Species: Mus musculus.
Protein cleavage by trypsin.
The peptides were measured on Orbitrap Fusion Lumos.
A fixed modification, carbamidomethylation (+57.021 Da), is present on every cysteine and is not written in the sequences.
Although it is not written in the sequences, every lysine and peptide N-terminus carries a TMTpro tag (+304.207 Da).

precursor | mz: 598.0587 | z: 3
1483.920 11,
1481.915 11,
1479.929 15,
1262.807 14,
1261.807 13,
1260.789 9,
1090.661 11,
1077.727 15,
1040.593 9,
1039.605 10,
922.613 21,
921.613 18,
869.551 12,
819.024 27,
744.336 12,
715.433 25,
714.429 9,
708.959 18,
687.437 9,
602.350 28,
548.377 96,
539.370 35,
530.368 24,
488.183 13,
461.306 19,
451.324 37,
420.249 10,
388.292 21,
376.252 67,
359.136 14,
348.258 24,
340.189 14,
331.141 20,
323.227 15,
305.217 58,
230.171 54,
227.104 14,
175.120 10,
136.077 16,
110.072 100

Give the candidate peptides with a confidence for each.
APELPKPK, probability 99%

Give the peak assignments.
305.217 → whole tag
340.189 → internal PEL
348.258 → a1
376.252 → b1
451.324 → y1
530.368 → y2-18
539.370 → y4^2
548.377 → y2
602.350 → b3
687.437 → a4
708.959 → y7^2
715.433 → b4
869.551 → internal PELPK
1077.727 → y4

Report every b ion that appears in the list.
b1, b3 and b4.